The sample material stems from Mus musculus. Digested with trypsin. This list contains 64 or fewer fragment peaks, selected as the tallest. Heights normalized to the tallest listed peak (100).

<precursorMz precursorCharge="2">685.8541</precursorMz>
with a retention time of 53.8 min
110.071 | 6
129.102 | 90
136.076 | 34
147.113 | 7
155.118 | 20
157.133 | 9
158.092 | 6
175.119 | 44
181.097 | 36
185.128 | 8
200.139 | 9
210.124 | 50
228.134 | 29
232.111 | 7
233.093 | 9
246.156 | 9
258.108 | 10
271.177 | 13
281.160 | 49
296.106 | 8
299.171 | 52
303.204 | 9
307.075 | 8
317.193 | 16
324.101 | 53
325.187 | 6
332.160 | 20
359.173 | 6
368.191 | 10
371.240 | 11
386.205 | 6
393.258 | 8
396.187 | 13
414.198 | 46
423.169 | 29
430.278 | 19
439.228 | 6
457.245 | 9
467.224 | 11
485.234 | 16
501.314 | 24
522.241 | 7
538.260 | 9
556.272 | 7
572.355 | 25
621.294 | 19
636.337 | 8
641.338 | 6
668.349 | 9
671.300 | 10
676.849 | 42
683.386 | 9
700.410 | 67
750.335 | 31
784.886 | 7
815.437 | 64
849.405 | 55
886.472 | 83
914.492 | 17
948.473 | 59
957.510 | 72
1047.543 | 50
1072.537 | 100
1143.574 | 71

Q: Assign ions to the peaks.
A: y11 = 1072.54, y9 = 886.47, y10 = 957.51, y12 = 1143.57, y7 = 700.41, y8 = 815.44, b3 = 299.17, b2-H2O = 210.12, b3-H2O = 281.16, b4 = 414.20, y1 = 175.12, prec-H2O++ = 676.85, b2 = 228.13, y6 = 572.36, y5 = 501.31, y4 = 430.28, y3 = 317.19, b5 = 485.23, a3 = 271.18, b4-H2O = 396.19, b5-H2O = 467.22, b7 = 671.30, internal ADA = 258.11, internal AL-CO = 157.13, a2 = 200.14, y2 = 246.16, b6-H2O = 538.26, y7-NH3 = 683.39, y13++ = 636.34, internal AL = 185.13, b6 = 556.27, a4 = 386.21, y1-NH3 = 158.09

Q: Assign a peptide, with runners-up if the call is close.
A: (fo)-AKADAADQAALAAR 0.90